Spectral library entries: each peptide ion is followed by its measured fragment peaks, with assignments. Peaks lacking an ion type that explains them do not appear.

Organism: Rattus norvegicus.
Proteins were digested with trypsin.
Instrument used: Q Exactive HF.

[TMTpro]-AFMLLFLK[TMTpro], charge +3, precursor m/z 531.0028
120.081 / 7288 (Imm-F)
233.165 / 1230 (internal LF-CO)
261.160 / 341 (internal LF)
305.214 / 1450 (whole tag)
348.257 / 449 (a1)
376.251 / 1101 (b1)
451.320 / 7333 (y1)
495.325 / 300 (a2)
523.320 / 3997 (b2)
564.404 / 5055 (y2)
626.365 / 874 (a3)
654.360 / 9685 (b3)
711.472 / 2961 (y3)
739.449 / 1042 (a4)
767.444 / 10000 (b4)
824.556 / 492 (y4)
852.533 / 315 (a5)
880.528 / 3233 (b5)
1027.596 / 307 (b6)
Probability correct: 99%

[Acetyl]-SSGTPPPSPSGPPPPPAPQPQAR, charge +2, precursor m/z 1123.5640
167.118 / 234 (internal PP-CO)
175.119 / 306 (y1)
185.092 / 108 (internal PS)
195.113 / 411 (internal PP)
246.156 / 105 (y2)
256.093 / 156 (b3-H2O)
282.145 / 420 (internal PPS)
349.187 / 237 (internal GPPP)
357.140 / 333 (b4-H2O)
375.151 / 122 (b4)
379.197 / 1274 (internal PPPS)
426.198 / 218 (internal PSPSG)
436.218 / 108 (internal PSGPP)
454.194 / 151 (b5-H2O)
454.241 / 217 (y4-NH3)
466.229 / 133 (internal PPSPS)
471.267 / 702 (y4)
523.251 / 307 (internal PPSPSG)
557.307 / 121 (internal PPPPPA)
563.282 / 278 (internal PPPSPS)
696.379 / 1289 (y6)
767.417 / 109 (y7)
864.468 / 538 (y8)
944.496 / 103 (y9-NH3)
961.521 / 1396 (y9)
1041.547 / 124 (y10-NH3)
1058.574 / 2004 (y10)
1138.602 / 124 (y11-NH3)
1155.627 / 2299 (y11)
1252.680 / 3069 (y12)
1309.702 / 1229 (y13)
1396.734 / 359 (y14)
1475.772 / 107 (y15-H2O)
1493.786 / 3938 (y15)
1580.817 / 766 (y16)
1677.870 / 2983 (y17)
1756.909 / 362 (y18-H2O)
1774.922 / 10000 (y18)
1853.962 / 494 (y19-H2O)
1871.975 / 9307 (y19)
Probability correct: 99%

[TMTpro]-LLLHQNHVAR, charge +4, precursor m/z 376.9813
110.071 / 10000 (Imm-H)
112.087 / 194 (Imm-R-NH3)
158.092 / 364 (y1-NH3)
175.119 / 1992 (y1)
223.155 / 312 (internal LH-CO)
229.130 / 441 (y2-NH3)
237.135 / 185 (internal HV)
241.646 / 469 (y4(2+))
246.156 / 2495 (y2)
251.150 / 1011 (internal LH)
266.125 / 621 (internal HQ)
305.215 / 2532 (whole tag)
345.225 / 2050 (y3)
364.235 / 190 (internal LLH)
380.168 / 343 (internal HQN)
390.304 / 1663 (a1)
418.299 / 6338 (b1)
482.284 / 871 (y4)
503.388 / 383 (a2)
517.227 / 244 (internal HQNH)
531.383 / 3408 (b2)
579.300 / 395 (y5-NH3)
596.327 / 2194 (y5)
616.472 / 217 (a3)
644.467 / 1490 (b3)
707.357 / 1677 (y6-NH3)
724.385 / 3982 (y6)
781.526 / 714 (b4)
844.416 / 925 (y7-NH3)
861.444 / 4404 (y7)
909.585 / 539 (b5)
974.529 / 557 (y8)
1023.626 / 533 (b6)
1087.614 / 285 (y9)
Probability correct: 99%